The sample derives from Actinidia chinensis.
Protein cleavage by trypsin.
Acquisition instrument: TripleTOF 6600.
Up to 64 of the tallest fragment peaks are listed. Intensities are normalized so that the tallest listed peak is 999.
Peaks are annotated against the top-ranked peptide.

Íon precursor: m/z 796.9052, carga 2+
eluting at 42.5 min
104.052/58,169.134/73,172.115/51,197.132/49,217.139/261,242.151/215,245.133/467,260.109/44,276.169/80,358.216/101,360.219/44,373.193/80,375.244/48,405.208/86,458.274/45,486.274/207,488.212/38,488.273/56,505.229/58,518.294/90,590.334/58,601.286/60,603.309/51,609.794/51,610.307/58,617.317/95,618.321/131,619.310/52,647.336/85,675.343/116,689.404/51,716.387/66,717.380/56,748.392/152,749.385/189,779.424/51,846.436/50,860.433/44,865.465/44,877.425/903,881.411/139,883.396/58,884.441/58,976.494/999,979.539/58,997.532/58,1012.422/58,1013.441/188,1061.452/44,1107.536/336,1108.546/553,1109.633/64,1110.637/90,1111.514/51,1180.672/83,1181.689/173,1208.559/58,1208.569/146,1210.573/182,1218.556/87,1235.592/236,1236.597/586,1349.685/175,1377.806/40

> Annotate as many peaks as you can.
{"276.169": "y2", "405.208": "y3", "518.294": "y4", "647.336": "y5", "748.392": "y6", "877.425": "y7", "976.494": "y8", "1107.536": "y9", "1235.592": "y10", "245.133": "b2", "358.216": "b3", "486.274": "b4", "617.317": "b5", "716.387": "b6", "1218.556": "y10-17", "609.794": "y10-17(2+)", "217.139": "a2", "242.151": "internal-IQ", "373.193": "internal-IQM", "104.052": "imm M"}

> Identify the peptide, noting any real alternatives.
MLIQMVETELETR
Estimated confidence: 0.99

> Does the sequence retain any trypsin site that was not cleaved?
None present.

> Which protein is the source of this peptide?
Pyrophosphate--fructose 6-phosphate 1-phosphotransferase subunit beta (PFP-BETA, A0A2R6QCT0), residues 410 to 422.